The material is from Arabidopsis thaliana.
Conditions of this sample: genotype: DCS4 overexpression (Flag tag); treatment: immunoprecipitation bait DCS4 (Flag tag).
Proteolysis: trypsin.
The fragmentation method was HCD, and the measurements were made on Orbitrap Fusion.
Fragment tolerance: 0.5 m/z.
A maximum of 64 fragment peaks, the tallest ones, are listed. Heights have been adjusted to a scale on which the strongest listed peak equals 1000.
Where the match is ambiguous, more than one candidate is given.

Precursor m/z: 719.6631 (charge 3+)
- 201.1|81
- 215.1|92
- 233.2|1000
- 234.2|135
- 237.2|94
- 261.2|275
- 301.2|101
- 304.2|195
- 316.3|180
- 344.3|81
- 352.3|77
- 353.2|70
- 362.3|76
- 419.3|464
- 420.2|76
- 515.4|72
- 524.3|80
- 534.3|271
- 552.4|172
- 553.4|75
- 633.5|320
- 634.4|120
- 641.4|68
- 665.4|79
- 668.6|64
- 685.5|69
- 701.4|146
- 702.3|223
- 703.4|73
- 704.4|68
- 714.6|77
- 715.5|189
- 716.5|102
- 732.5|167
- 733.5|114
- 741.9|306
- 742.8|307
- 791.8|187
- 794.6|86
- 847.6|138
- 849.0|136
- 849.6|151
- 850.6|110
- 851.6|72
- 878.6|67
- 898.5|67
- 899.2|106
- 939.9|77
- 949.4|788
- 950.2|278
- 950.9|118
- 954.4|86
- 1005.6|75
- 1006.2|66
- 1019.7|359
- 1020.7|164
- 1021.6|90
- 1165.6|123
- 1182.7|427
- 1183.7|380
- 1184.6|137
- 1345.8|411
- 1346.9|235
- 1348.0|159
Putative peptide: FLTVDVHYYGDDVVDDRE, confident, 99%
Mods: none
Calculated monoisotopic mass: 2155.9698 Da
Cleavages seen: 14 of 17
Observed mass: 2155.967 Da
Order not fixed by the main ion series: F1-L2, G10-D11, R17-E18
Peaks accounted for: 304.2 -> y2 | 419.3 -> y3 | 534.3 -> y4 | 633.5 -> y5 | 732.5 -> y6 | 847.6 -> y7 | 1019.7 -> y9 | 1182.7 -> y10 | 1345.8 -> y11 | 741.9 -> y12++ | 791.8 -> y13++ | 849.0 -> y14++ | 898.5 -> y15++ | 949.4 -> y16++ | 261.2 -> b2 | 362.3 -> b3 | 714.6 -> y6-H2O | 344.3 -> b3-H2O | 794.6 -> b7-H2O | 233.2 -> a2 | 420.2 -> y3 isotope | 634.4 -> y5 isotope | 1020.7 -> y9 isotope | 1183.7 -> y10 isotope | 1346.9 -> y11 isotope